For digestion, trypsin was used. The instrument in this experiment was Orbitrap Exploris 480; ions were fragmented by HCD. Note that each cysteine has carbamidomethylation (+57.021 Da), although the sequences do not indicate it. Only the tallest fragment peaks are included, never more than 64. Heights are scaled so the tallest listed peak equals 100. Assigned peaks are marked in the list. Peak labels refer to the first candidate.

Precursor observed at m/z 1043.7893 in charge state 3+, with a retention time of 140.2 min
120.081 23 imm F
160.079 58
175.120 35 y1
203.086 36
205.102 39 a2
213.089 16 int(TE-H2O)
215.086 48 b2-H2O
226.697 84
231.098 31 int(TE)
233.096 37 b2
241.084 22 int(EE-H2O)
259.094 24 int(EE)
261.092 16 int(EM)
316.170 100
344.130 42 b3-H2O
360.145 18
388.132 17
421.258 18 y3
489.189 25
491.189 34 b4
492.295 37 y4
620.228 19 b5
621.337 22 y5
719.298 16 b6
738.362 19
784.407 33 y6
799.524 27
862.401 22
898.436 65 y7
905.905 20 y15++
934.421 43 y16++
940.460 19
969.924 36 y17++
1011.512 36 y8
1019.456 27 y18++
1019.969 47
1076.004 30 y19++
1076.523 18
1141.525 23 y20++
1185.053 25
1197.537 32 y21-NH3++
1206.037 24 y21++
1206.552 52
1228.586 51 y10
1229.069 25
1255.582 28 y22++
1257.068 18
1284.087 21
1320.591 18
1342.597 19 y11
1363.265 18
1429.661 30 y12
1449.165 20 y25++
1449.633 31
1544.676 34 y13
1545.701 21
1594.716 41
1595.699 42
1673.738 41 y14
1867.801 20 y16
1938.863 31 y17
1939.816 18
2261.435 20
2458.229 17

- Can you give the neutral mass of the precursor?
  Computed: 3128.346 Da. Method: (m/z − 1.00728) × 3.

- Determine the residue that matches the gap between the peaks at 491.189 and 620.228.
  The residue matching the gap of 129.039 is glutamate (E), residue mass 129.043.

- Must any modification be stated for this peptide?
  No reportable modification.

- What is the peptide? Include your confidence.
  MTEEEVEMLVAGHEDSNGCINYEAFVR (confident)

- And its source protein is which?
  Myosin light polypeptide 6 (MYL6, P60660), residues 120 to 146.

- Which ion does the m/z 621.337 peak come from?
  m/z 621.337 is identified as y5, representing the last 5 residues (EAFVR), charge 1+.

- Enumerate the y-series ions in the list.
  y1, y3, y4, y5, y6, y7, y8, y10, y11, y12, y13, y14, y15, y16, y17, y18, y19, y20, y21, y22 and y25.